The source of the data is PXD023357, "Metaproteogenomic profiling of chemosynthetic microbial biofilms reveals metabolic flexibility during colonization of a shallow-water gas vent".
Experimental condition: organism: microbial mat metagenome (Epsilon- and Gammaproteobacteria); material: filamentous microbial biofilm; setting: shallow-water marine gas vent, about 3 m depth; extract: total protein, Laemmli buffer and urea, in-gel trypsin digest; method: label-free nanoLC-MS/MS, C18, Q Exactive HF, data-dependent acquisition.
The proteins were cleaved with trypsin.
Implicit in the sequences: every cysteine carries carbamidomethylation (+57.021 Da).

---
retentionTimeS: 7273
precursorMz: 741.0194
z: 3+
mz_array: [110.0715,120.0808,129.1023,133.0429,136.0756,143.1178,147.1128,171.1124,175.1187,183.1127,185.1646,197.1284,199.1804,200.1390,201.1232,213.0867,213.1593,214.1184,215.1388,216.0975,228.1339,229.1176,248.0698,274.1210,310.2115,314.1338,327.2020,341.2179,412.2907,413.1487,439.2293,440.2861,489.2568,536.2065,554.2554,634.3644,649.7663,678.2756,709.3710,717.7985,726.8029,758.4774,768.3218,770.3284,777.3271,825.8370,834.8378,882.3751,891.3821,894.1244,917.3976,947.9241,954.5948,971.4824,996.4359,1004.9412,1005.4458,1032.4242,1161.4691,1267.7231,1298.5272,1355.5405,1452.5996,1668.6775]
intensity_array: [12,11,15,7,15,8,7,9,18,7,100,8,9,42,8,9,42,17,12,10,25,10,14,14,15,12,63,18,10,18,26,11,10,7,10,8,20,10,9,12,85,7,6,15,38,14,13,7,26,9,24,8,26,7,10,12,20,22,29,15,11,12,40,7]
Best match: LVNLLDTPGHEDFSEDTYR
ID confidence: toss-up
Other possibilities: IVNLLDTPGHEDFSEDTYR, toss-up
The I/L forms fit the peaks equally well.
Observed mass: 2220.036 Da
Peak labels (first sequence):
imm. H	110.0715
imm. F	120.0808
imm. Y	136.0756
y1	175.1187
a2	185.1646
internal NL-CO	200.1390
internal LD-CO	201.1232
b2	213.1593
internal VN	214.1184
internal NL	228.1339
internal LD	229.1176
internal DTP	314.1338
b3	327.2020
internal NLL	341.2179
a4	412.2907
y3	439.2293
b4	440.2861
internal PGHED	536.2065
y4	554.2554
y10 2+	649.7663
y11 2+	678.2756
y12-H2O 2+	717.7985
y12 2+	726.8029
y13-H2O 2+	768.3218
y6	770.3284
y13 2+	777.3271
y14-H2O 2+	825.8370
y14 2+	834.8378
y15-H2O 2+	882.3751
y15 2+	891.3821
y7	917.3976
y16 2+	947.9241
y17-NH3 2+	996.4359
y17 2+	1004.9412
y17 2+ 13C	1005.4458
y8	1032.4242
y9	1161.4691
y10	1298.5272
y11	1355.5405
y12	1452.5996
y14	1668.6775